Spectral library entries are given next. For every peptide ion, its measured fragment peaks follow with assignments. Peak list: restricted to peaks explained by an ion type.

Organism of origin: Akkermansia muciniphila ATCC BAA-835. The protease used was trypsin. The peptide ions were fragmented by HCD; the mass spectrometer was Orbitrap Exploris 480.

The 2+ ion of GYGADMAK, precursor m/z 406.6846
104.053=192 [imm M]
129.102=606 [y1-H2O]
130.086=181 [y1-NH3]
136.076=999 [imm Y]
147.113=330 [y1]
193.097=826 [a2]
218.150=133 [y2]
221.092=66 [b2]
244.092=110 [GAD internal]
250.118=505 [a3]
278.113=91 [b3]
349.189=109 [y3]
446.169=72 [b5-H2O]
592.275=626 [y6]
Assignment confidence: 99%

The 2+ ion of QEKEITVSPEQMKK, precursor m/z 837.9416
129.102=299 [y1-H2O]
240.098=56 [b2-H2O]
258.109=64 [b2]
275.208=65 [y2]
355.161=85 [PEQ internal]
368.193=61 [b3-H2O]
369.177=56 [b3-NH3]
406.248=52 [y3]
497.237=72 [b4-H2O]
498.220=174 [b4-NH3]
515.246=92 [b4]
534.305=54 [y4]
610.321=65 [b5-H2O]
611.306=124 [b5-NH3]
628.329=63 [b5]
709.388=108 [y12²⁺]
709.891=116 [y12²⁺ isotope]
760.403=176 [y6]
810.437=57 [b7-H2O]
811.425=75 [b7-NH3]
828.937=486 [parent-H2O²⁺]
829.434=999 [parent-NH3²⁺]
847.435=308 [y7]
946.503=129 [y8]
1047.551=355 [y9]
1160.634=195 [y10]
1289.675=131 [y11]
Assignment confidence: 99%